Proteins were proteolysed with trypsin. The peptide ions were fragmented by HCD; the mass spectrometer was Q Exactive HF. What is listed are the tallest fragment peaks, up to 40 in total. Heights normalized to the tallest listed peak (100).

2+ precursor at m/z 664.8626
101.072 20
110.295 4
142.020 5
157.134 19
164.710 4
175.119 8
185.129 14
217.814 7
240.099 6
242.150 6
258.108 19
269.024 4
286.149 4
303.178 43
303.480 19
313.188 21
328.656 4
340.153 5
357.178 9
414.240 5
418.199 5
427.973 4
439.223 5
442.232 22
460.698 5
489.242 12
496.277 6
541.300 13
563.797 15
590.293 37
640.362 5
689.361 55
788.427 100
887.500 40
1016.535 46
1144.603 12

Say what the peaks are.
{"175.119": "y1 +R", "303.178": "y2 +Q", "418.199": "y3 +D", "489.242": "y4 +A", "590.293": "y5 +T", "689.361": "y6 +V", "788.427": "y7 +V", "887.500": "y8 +V", "1016.535": "y9 +E", "1144.603": "y10 +Q", "185.129": "b2 +AL", "313.188": "b3 +Q", "442.232": "b4 +E", "541.300": "b5 +V", "640.362": "b6 +V", "286.149": "y2-NH3", "563.797": "y10-H2O^2", "157.134": "a2", "240.099": "int QE-H2O", "242.150": "int LQ", "258.108": "int QE", "357.178": "int QEV", "101.072": "imm. Q"}

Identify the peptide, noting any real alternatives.
ALQEVVVTADQR, probability 0.99

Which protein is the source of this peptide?
GH01576p (msk, Q86NK4), residues 1008 to 1019.